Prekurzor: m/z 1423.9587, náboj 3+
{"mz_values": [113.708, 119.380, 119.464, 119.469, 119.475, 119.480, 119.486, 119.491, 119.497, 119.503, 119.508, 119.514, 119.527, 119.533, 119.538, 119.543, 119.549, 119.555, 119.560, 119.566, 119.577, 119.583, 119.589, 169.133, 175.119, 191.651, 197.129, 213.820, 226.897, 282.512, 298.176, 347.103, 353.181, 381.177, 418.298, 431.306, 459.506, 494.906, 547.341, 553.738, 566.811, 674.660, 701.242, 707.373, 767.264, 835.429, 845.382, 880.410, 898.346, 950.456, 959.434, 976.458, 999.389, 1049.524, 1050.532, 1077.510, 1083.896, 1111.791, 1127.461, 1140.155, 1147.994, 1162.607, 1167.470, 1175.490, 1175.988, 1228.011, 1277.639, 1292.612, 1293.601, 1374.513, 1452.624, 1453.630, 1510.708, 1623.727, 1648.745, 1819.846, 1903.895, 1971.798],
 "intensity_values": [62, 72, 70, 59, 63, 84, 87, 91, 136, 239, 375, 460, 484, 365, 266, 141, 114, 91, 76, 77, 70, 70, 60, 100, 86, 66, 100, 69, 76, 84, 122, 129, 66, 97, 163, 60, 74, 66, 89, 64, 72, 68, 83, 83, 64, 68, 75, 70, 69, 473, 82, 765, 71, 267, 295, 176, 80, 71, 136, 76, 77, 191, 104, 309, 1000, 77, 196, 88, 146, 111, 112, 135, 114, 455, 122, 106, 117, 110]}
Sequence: [TMTpro]-IEC[Carbamidomethyl]QDVLDC[Carbamidomethyl]ADPVTPPGEC[Carbamidomethyl]C[Carbamidomethyl]PVC[Carbamidomethyl]SQTPGGGNTNFGR via the M+1 peak - toss-up, 55%; [TMTpro]-IEC[Carbamidomethyl]QDVLDC[Carbamidomethyl]ADPVTPPGEC[Carbamidomethyl]C[Carbamidomethyl]PVC[Carbamidomethyl]SQ[Deamidated]TPGGGNTNFGR - long shot, 15%
Deamidation and a 13C precursor both add about 1 Da.
Annotated peaks (best match): y1 (175.12), int. PVT (298.18), int. DC[Carbamidomethyl]A (347.10), int. TPPG (353.18), int. PPGE (381.18), b1 (418.30), b2 (547.34), int. PPGEC[Carbamidomethyl]C[Carbamidomethyl] (701.24), b3 (707.37), b4 (835.43), b5 (950.46), y10-NH3 (959.43), y10 (976.46), b6 (1049.52), b6 M+1 (1050.53), y11 (1077.51), b7 (1162.61), b8 (1277.64), y14 (1452.62), y14 M+1 (1453.63), b11 (1623.73), y16 (1648.75), b13 (1819.85)

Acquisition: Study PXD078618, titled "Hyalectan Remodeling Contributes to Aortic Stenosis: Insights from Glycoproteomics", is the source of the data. In terms of species, the sample is from Homo sapiens. The sample: material: aortic valve leaflet; extract: guanidine HCl extract, glycopeptide enriched (HILIC-Z); multiplexed groups: control valve, noncalcified and calcified regions of diseased valve, pooled reference. The digesting enzyme was trypsin. Instrument = Orbitrap Ascend; fragmentation = HCD.